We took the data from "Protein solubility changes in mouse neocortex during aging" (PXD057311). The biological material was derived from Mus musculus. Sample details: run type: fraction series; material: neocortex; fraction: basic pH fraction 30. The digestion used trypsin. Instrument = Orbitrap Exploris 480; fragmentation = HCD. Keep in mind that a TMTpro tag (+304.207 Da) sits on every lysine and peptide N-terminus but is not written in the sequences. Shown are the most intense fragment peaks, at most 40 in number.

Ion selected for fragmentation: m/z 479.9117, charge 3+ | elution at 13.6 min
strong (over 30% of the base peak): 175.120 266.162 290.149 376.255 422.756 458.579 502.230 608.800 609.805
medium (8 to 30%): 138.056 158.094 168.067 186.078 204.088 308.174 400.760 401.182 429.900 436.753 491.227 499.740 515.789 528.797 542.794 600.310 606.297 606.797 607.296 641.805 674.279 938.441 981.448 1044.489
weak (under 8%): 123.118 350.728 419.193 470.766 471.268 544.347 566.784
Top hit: APARGDM[Oxidation]EDR
Probability correct: 99%
Next best: -
PTMs: oxidation on M7
Molecular formula: C51[13C]7H97N17[15N]2O21S
Mass error: +9.0 ppm
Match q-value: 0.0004
Source protein: Rabphilin-3A (Rph3a, P47708)
Residues: 197-206
Taxon: Mus musculus
Order not shown by the fragments: P2-A3, G5-D6
Peak annotations: 458.58 (p-CH4SO+++), 175.12 (y(1)), 290.15 (y(2)), 376.26 (b(1)), 502.23 (y(4)-CH4SO), 674.28 (y(6)-CH4SO), 436.75 (b(6)++), 401.18 (y(3)-H2O), 158.09 (y(1)-NH3), 544.35 (b(3)), 350.73 (b(4)++), 419.19 (y(3))